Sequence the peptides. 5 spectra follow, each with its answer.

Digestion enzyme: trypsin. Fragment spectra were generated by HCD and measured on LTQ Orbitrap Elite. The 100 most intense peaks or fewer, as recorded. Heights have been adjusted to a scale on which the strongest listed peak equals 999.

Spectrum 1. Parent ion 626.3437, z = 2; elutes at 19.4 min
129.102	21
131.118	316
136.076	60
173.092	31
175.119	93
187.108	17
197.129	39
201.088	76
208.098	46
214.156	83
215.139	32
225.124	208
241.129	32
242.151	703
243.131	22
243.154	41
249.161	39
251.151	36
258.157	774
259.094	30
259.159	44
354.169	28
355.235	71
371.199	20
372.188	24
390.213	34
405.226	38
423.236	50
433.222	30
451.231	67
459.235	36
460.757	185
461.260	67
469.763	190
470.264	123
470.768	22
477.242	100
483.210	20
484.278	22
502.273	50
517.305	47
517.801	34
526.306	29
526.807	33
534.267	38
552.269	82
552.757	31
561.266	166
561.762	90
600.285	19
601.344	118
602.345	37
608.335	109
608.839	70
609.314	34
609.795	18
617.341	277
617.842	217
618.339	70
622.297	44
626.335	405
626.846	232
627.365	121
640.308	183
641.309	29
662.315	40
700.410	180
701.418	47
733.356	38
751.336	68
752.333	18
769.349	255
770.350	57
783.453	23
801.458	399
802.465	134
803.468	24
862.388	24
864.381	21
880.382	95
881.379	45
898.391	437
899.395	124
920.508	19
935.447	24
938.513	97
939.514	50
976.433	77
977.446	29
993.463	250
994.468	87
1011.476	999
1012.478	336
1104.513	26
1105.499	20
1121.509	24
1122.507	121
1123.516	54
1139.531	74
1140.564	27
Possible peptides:
1. EALHTVVNNVR - near certain, 99%
Formula: C53H90N18O17 | Matched intensity: 26% | Order taken from the database: E1-A2, N8-V10
Peak labels: 175.12 [y1], 502.27 [y4], 601.34 [y5], 700.41 [y6], 801.46 [y7], 938.51 [y8], 469.76 [y8²⁺], 526.31 [y9²⁺], 201.09 [b2], 451.23 [b4], 371.20 [y3-NH3], 783.45 [y7-H2O], 920.51 [y8-H2O], 460.76 [y8-H2O²⁺], 517.31 [y9-H2O²⁺], 433.22 [b4-H2O], 534.27 [b5-H2O], 173.09 [a2], 423.24 [a4], 617.34 [precursor-H2O²⁺], 461.26 [y8-H2O²⁺ iso1], 470.26 [y8²⁺ iso1], 470.77 [y8²⁺ iso2], 526.81 [y9²⁺ iso1], 602.35 [y5 iso1], 617.84 [precursor-H2O²⁺ iso1], 618.34 [precursor-H2O²⁺ iso2], 701.42 [y6 iso1], 802.47 [y7 iso1], 803.47 [y7 iso2], 939.51 [y8 iso1]

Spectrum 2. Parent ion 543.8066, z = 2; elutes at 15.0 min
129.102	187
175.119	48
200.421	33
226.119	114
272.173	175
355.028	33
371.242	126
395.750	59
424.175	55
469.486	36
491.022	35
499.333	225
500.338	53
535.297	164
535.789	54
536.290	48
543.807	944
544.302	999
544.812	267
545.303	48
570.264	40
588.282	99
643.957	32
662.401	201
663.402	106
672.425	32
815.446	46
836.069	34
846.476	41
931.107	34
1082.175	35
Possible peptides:
1. (-17.03)-QANKYKVPR - near certain, 99%
Formula: C49H79N15O13 | Matched intensity: 52% | Order taken from the database: Q1-N3
Peak labels: 175.12 [y1], 272.17 [y2], 371.24 [y3], 499.33 [y4], 662.40 [y5], 395.75 [y6²⁺], 588.28 [b5], 815.45 [b7], 570.26 [b5-H2O], 535.30 [precursor-NH3²⁺], 543.81 [precursor²⁺], 500.34 [y4 iso1], 663.40 [y5 iso1]

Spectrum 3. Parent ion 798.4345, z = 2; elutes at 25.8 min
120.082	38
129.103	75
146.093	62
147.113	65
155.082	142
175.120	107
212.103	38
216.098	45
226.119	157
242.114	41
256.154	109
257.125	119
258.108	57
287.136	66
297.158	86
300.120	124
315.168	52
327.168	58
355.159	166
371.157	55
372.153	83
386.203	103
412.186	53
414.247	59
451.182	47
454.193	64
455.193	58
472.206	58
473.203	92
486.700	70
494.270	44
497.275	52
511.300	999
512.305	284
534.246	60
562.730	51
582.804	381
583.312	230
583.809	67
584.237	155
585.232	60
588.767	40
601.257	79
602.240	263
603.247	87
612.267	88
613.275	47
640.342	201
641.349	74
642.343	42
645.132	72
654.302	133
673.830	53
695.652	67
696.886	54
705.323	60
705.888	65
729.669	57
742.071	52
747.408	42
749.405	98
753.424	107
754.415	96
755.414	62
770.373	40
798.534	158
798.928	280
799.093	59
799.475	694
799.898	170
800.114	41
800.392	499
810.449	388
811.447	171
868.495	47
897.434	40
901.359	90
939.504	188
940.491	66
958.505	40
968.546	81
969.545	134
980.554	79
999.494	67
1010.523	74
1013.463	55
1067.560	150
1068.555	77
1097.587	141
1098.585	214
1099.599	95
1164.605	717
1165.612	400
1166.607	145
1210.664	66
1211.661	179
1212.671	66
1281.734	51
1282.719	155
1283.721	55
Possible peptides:
1. VSQALETLTYTNKK - very likely, 90%
Formula: C70H118N18O24 | Matched intensity: 7% | Order taken from the database: V1-Q3, T7-L8, T9-K13
Peak labels: 147.11 [y1], 754.42 [y6], 968.55 [y8], 1097.59 [y9], 1210.66 [y10], 315.17 [b3], 386.20 [b4], 129.10 [y1-H2O], 696.89 [y12-NH3²⁺], 297.16 [b3-H2O], 755.41 [y6 iso1]

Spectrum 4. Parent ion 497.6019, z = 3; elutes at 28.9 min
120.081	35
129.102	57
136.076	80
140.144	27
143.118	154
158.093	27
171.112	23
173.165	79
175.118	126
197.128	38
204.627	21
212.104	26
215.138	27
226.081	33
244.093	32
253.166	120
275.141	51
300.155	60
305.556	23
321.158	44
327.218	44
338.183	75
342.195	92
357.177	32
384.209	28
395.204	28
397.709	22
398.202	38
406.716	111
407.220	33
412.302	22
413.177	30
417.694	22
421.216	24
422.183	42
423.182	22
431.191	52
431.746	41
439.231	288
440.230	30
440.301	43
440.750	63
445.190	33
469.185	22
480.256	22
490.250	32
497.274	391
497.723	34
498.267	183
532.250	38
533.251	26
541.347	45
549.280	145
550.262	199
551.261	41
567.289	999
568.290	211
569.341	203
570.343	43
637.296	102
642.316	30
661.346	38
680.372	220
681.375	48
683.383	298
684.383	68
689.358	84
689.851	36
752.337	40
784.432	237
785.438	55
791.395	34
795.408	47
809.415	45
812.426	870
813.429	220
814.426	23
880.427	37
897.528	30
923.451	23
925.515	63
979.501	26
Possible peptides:
1. IGELVVKDPDSYR - very likely, 90%
Formula: C66H107N17O22 | Matched intensity: 12% | Order taken from the database: L4-V5, P9-S11
Peak labels: 175.12 [y1], 338.18 [y2], 637.30 [y5], 752.34 [y6], 880.43 [y7], 979.50 [y8], 490.25 [y8²⁺], 689.36 [y12²⁺], 171.11 [b2], 300.16 [b3], 158.09 [y1-NH3], 321.16 [y2-NH3], 143.12 [a2], 136.08 [immonium Y]

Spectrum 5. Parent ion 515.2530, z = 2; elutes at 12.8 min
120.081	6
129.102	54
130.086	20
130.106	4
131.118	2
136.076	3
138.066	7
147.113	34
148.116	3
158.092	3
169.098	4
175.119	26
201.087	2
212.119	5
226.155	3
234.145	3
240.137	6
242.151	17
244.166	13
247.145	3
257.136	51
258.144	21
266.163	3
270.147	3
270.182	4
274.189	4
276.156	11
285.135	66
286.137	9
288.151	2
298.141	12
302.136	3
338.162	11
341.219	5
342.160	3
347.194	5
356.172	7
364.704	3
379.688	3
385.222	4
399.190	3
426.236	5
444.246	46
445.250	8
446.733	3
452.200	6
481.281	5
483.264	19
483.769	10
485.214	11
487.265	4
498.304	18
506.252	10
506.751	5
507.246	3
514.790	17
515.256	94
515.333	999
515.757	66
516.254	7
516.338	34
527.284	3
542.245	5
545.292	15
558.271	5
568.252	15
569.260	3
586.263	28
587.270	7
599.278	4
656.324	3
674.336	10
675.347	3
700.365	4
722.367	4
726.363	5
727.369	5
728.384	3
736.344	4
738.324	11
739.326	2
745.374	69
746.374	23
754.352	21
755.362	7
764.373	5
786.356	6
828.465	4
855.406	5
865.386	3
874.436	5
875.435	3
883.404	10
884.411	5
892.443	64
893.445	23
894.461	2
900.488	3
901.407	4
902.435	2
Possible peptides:
1. HFAETPAEK - near certain, 99%
Formula: C46H68N12O15 | Matched intensity: 38% | Order taken from the database: none
Peak labels: 147.11 [y1], 276.16 [y2], 347.19 [y3], 444.25 [y4], 545.29 [y5], 674.34 [y6], 745.37 [y7], 892.44 [y8], 285.14 [b2], 356.17 [b3], 485.21 [b4], 586.26 [b5], 342.16 [b6²⁺], 754.35 [b7], 129.10 [y1-H2O], 130.09 [y1-NH3], 258.14 [y2-H2O], 426.24 [y4-H2O], 527.28 [y5-H2O], 656.32 [y6-H2O], 727.37 [y7-H2O], 874.44 [y8-H2O], 338.16 [b3-H2O], 568.25 [b5-H2O], 736.34 [b7-H2O], 865.39 [b8-H2O], 558.27 [a5], 726.36 [a7], 506.25 [precursor-H2O²⁺], 515.26 [precursor²⁺], 169.10 [int(PA)], 201.09 [int(AE)], 270.15 [int(TPA)], 298.14 [int(PAE)], 302.14 [int(AET)], 399.19 [int(AETP)], 120.08 [immonium F], 130.11 [y1-H2O iso1], 148.12 [y1 iso1], 286.14 [b2 iso1], 445.25 [y4 iso1], 506.75 [precursor-H2O²⁺ iso1], 515.76 [precursor²⁺ iso1], 516.25 [precursor²⁺ iso2], 569.26 [b5-H2O iso1], 587.27 [b5 iso1], 746.37 [y7 iso1], 755.36 [b7 iso1], 875.44 [y8-H2O iso1], 893.45 [y8 iso1]